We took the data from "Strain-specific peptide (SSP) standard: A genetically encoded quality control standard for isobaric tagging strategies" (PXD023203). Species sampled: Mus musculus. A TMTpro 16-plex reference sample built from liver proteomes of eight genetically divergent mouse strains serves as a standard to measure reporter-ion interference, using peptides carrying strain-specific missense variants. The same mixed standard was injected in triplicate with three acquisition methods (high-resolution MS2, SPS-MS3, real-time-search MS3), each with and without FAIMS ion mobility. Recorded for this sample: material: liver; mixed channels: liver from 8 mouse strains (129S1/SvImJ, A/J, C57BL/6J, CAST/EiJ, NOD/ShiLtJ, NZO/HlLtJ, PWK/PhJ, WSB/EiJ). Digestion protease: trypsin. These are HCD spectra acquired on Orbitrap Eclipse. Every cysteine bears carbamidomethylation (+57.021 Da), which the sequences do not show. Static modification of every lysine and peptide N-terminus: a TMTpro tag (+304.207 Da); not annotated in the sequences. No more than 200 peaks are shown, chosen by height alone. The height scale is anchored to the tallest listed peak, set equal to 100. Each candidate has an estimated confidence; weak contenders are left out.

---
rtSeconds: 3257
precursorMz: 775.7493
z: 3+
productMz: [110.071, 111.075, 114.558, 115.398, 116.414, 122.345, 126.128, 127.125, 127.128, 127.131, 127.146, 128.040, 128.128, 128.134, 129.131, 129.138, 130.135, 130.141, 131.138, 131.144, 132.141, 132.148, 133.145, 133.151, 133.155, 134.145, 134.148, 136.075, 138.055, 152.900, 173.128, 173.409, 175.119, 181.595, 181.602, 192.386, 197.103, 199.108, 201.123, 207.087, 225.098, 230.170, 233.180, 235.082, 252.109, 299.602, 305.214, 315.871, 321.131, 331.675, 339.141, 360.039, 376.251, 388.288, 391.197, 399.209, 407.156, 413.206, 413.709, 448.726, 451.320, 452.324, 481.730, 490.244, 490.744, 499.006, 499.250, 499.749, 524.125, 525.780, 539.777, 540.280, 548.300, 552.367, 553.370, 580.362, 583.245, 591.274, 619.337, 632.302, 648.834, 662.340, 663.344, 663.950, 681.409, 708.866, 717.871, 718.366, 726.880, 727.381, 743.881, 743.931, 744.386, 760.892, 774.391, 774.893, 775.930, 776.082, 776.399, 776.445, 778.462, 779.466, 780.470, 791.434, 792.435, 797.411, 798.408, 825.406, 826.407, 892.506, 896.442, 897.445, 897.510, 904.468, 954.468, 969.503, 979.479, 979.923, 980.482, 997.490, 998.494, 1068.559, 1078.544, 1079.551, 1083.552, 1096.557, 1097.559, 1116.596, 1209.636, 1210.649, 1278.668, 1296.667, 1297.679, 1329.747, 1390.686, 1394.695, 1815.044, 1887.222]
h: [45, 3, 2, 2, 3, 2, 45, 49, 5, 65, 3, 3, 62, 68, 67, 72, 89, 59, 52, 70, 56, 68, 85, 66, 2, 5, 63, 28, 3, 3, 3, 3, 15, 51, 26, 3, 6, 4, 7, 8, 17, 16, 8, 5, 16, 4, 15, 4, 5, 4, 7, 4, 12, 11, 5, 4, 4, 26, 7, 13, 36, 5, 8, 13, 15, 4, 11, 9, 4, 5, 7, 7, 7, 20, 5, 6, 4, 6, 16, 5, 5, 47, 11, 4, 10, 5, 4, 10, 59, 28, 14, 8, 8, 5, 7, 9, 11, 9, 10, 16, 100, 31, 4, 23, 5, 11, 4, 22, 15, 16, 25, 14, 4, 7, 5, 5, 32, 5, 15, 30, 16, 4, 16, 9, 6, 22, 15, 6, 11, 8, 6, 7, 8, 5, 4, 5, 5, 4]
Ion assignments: y1 (451.320), y2 (552.367), y3 (681.409), y4 (778.462), y5 (892.506), y7 (1116.596), b1 (376.251), b3 (548.300), b4 (662.340), b5 (825.406), b6 (896.442), b7 (997.490), b8 (1096.557), b9 (1209.636), b10 (1296.667), b7-H2O (979.479), b8-H2O (1078.544), b10-H2O (1278.668), a5 (797.411), a8 (1068.559), internal TV-CO (173.128), internal SH-CO (197.103), internal TV (201.123), internal SH-H2O (207.087), internal SH (225.098), internal HN (252.109), internal SHN-H2O (321.131), internal SHN (339.141), Imm-H (110.071), Imm-Y (136.075), cleaved tag (305.214), reporter (126.128), reporter (127.125), reporter (127.128), reporter (127.131), reporter (128.128), reporter (128.134), reporter (129.131), reporter (129.138), reporter (130.135), reporter (130.141), reporter (131.138), reporter (131.144), reporter (132.141), reporter (132.148), reporter (133.145), reporter (133.151), reporter (133.155), reporter (134.145), reporter (134.148), Imm-H 13C (111.075), y1 13C (452.324), y2 13C (553.370), b4 13C (663.344), y4 13C (779.466), y4 13C2 (780.470), a5 13C (798.408), b5 13C (826.407), b6 13C (897.445), b7-H2O 13C (980.482), b7 13C (998.494), b8-H2O 13C (1079.551), b8 13C (1097.559), b9 13C (1210.649), b10 13C (1297.679)
Putative peptide: AS[Formyl]GNYATVISHNPETK
Match confidence: 0.90
Modified residues: formylation on S2; Calculated monoisotopic mass: 2324.2258 Da; Mass error: +0.1 ppm; Bonds covered: 14 of 15; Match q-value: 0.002; Order not fixed by the main ion series: S2-G3